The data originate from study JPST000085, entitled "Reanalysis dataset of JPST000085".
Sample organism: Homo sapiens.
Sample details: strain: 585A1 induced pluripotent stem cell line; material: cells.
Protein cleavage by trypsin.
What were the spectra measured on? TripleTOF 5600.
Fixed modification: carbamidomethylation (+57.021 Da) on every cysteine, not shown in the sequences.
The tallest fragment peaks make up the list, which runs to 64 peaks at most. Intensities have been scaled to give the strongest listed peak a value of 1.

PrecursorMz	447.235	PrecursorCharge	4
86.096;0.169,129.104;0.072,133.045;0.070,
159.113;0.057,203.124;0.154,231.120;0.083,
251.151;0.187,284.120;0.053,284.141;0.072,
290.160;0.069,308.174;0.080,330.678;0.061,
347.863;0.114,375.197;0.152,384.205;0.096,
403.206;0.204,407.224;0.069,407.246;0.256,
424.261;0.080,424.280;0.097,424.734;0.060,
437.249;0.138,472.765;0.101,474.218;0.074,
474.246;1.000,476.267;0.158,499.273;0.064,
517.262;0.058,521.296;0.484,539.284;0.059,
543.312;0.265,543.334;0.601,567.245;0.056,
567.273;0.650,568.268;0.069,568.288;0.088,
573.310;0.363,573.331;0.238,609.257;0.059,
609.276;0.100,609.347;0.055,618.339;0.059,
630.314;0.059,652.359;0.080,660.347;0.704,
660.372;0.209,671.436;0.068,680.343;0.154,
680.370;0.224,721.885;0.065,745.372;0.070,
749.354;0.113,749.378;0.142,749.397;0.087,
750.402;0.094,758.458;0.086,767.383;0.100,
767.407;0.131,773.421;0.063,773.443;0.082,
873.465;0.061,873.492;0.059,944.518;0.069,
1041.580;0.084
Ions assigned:
* 543.334 = y5
* 671.436 = y6
* 758.458 = y7
* 873.492 = y8
* 437.249 = y8++
* 944.518 = y9
* 472.765 = y9++
* 1041.580 = y10
* 521.296 = y10++
* 347.863 = y10+++
* 721.885 = y14++
* 231.120 = b2
* 745.372 = b7
* 203.124 = a2
* 86.096 = immonium L/I
Proposed sequence: VMLGETNPADSKPGTIR
Posterior probability: 0.90
Mods: none; Chemical formula: C75H128N22O26S; Explained intensity: 24%; Backbone bonds with an ion: 8 of 16; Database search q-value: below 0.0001